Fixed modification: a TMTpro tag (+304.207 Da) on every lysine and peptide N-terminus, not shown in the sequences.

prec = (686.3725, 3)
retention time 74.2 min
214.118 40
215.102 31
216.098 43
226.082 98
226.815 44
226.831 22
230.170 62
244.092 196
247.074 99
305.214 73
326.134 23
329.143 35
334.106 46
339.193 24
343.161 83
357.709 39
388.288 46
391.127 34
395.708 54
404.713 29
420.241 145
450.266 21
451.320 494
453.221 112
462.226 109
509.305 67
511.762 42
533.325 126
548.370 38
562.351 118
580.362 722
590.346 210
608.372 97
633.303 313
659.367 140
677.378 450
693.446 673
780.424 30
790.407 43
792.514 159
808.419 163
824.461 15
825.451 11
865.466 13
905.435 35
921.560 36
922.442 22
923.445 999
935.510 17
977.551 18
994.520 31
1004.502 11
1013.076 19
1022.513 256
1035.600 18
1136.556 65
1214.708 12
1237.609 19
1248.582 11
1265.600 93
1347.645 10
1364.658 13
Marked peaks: y1 = 451.320 | y2 = 580.362 | y3 = 693.446 | y4 = 792.514 | y5 = 921.560 | y6 = 1035.600 | b1 = 420.241 | b2 = 533.325 | b3 = 590.346 | b4 = 677.378 | b5 = 808.419 | b6 = 923.445 | b7 = 1022.513 | b8 = 1136.556 | b9 = 1265.600 | b10 = 1364.658 | b4-H2O = 659.367 | b5-H2O = 790.407 | b6-H2O = 905.435 | b7-H2O = 1004.502 | b9-NH3 = 1248.582 | b10-NH3 = 1347.645 | a3 = 562.351 | a5 = 780.424 | a7 = 994.520 | a9 = 1237.609 | int VN = 214.118 | int DV = 215.102 | int NE-CO = 216.098 | int NE-H2O = 226.082 | int NE = 244.092 | int MD = 247.074 | int DVN = 329.143 | int SMD = 334.106 | int VNE = 343.161 | int GSMD = 391.127 | whole tag = 305.214
First choice: DLGSMDVNEVIEK
Chance of being right: 99%
Theoretical neutral mass: 2056.1008 Da | Share of listed intensity explained: 82% | Backbone bonds with an ion: 12 of 12 | Neutral mass: 2056.096 Da | Order taken from the database: none

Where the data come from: Proteins were digested with trypsin. Analysis was carried out on Orbitrap Fusion Lumos.